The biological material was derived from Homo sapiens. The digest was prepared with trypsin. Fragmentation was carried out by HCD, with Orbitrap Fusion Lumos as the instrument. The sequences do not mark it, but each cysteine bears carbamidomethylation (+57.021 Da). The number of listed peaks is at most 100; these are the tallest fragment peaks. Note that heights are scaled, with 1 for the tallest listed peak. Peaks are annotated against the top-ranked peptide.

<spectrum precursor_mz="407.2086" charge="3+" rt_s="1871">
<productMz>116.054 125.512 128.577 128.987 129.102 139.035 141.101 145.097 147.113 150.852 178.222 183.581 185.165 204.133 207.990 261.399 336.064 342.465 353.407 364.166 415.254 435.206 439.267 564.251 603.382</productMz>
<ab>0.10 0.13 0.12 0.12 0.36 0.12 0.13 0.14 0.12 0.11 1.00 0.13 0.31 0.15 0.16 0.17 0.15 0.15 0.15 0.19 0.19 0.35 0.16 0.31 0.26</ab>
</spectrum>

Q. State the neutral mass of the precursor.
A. The calculation (m/z − 1.00728) × 3 returns 1218.604 Da.

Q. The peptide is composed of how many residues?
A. Its length is 10 residues.

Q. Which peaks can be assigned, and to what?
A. 129.102 y1-H2O; 147.113 y1; 204.133 y2; 364.166 y3; 435.206 y4; 439.267 b3-H2O; 564.251 y5

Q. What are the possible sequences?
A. K(gg)LTAQEACGK (0.99)

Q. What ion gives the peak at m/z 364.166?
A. Peak m/z 364.166 -> y3: the last 3 residues (CGK), charge 1+.

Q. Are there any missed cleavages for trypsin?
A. Missed sites: 0.

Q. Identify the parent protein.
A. Chromodomain Y-like protein (CDYL, Q9Y232), residues 508 to 517.

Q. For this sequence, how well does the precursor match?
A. Expected m/z 407.2082; deviation +1.1 ppm.